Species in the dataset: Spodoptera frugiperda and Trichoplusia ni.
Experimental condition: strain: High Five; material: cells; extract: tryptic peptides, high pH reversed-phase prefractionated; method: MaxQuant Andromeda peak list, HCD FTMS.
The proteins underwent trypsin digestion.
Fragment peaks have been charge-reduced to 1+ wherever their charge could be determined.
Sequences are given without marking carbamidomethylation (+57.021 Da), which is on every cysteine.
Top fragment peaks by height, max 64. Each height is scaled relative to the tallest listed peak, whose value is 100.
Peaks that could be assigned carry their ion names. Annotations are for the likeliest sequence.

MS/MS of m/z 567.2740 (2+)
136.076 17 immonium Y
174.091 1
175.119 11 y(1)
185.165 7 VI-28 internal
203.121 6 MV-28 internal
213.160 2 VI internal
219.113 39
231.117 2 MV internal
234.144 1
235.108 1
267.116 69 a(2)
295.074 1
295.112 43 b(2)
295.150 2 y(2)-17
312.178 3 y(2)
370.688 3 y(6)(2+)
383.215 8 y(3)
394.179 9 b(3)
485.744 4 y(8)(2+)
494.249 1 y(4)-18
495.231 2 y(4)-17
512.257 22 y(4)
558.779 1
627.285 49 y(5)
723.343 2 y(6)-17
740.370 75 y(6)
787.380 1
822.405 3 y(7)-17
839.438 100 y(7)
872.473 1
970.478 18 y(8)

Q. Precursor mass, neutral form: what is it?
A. Neutral mass = 2 × (m/z − 1.00728) = 1132.533 Da.

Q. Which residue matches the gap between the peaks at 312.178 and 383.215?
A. Here the gap is 71.037, a match for alanine (A) with its residue mass of 71.037.

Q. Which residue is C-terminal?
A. That is arginine (R).

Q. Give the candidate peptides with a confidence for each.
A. YMVIDEAHR 99%

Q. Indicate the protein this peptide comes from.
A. Chromatin-remodeling complex ATPase chain Iswi isoform X1 (LOC118263544, A0A9R0E964, Spodoptera frugiperda), residues 255 to 263 (not unique: other genes encoding it, 2).

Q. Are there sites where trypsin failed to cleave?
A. Missed cleavages: none.

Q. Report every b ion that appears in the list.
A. b2 and b3.